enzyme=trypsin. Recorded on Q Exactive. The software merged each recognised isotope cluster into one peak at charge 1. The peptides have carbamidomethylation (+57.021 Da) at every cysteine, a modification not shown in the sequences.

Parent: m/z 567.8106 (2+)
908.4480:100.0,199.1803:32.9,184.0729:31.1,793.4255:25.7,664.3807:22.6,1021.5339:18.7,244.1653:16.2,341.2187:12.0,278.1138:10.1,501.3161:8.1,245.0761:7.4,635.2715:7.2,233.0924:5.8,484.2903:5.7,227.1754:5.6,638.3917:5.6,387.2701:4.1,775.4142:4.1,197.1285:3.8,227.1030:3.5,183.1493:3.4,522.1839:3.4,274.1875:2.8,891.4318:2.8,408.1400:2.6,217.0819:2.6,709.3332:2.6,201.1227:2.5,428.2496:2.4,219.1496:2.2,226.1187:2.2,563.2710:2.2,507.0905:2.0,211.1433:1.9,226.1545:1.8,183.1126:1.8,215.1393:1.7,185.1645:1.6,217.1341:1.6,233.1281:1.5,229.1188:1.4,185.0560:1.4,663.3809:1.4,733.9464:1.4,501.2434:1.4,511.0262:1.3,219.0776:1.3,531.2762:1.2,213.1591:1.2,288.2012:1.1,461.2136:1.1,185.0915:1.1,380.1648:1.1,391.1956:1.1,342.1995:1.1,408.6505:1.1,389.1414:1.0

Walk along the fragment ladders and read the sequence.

The neutral mass calculated from the precursor m/z 567.8106 and charge 2+ is 1133.607 Da.

Reading from the C-terminal end, the y series starts at water plus a proton (19.018):
y2 274.1875: +255.1697 = possibly R + V (order not shown)
y3 387.2701: +113.0826 = L/I
y4 501.3161: +114.0460 = N
y5 664.3807: +163.0646 = Y
y6 793.4255: +129.0448 = E
y7 908.4480: +115.0225 = D
y8 1021.5339: +113.0859 = L/I
MH+ - last y ion: 113.08 = L/I

b series | from N-terminus | start H+ (1.007):
b2 227.1754: +226.1681 = perhaps L/I + L/I
b3 342.1995: +115.0241 = D

Partial sequence: LLDEYNL[255.1697]. Any L could be I.

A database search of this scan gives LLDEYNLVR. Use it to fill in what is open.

- VR: calculated 255.170, observed 255.1697
Whole peptide: calculated 1133.608 Da, measured 1133.607.

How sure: confident, 99%
Annotated peaks: 185.1645: int LV-CO; 199.1803: a2; 201.1227: int LD-CO; 213.1591: int LV; 217.0819: int DE-CO; 227.1754: b2; 229.1188: int LD; 245.0761: int DE; 274.1875: y2; 278.1138: int YN; 342.1995: b3; 387.2701: y3; 391.1956: int YNL; 408.1400: int DEY; 484.2903: y4-NH3; 501.3161: y4; 522.1839: int DEYN; 664.3807: y5; 775.4142: y6-H2O; 793.4255: y6; 891.4318: y7-NH3; 908.4480: y7; 1021.5339: y8